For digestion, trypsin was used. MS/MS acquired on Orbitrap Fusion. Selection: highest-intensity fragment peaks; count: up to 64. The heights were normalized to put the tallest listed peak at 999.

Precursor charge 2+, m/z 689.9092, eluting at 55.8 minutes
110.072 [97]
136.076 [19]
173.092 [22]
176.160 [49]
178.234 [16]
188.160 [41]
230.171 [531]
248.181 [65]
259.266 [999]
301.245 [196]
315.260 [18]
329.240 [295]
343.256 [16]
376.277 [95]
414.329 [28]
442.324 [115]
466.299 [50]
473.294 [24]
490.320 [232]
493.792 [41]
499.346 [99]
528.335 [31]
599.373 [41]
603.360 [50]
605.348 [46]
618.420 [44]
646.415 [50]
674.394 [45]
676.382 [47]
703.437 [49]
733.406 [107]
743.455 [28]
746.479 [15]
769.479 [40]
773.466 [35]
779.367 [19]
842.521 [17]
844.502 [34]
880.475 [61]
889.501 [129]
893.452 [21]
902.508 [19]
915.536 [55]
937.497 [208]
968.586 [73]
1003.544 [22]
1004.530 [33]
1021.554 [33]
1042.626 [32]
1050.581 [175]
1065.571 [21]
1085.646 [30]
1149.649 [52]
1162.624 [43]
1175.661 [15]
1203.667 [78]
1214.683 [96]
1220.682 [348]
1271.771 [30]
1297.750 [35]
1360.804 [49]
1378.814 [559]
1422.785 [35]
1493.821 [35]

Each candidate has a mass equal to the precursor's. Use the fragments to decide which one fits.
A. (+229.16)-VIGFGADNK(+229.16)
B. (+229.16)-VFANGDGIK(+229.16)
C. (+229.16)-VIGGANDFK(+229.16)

A - (+229.16)-VIGFGADNK(+229.16).

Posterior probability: 99%
Peak annotations:
mz,ion
230.171,tag ion
301.245,a1
329.240,b1
376.277,y1
414.329,a2
442.324,b2
473.294,y2-NH3
490.320,y2
499.346,b3
605.348,y3
618.420,a4
646.415,b4
676.382,y4
703.437,b5
733.406,y5
880.475,y6
889.501,b7
937.497,y7
1003.544,b8
1050.581,y8
1378.814,p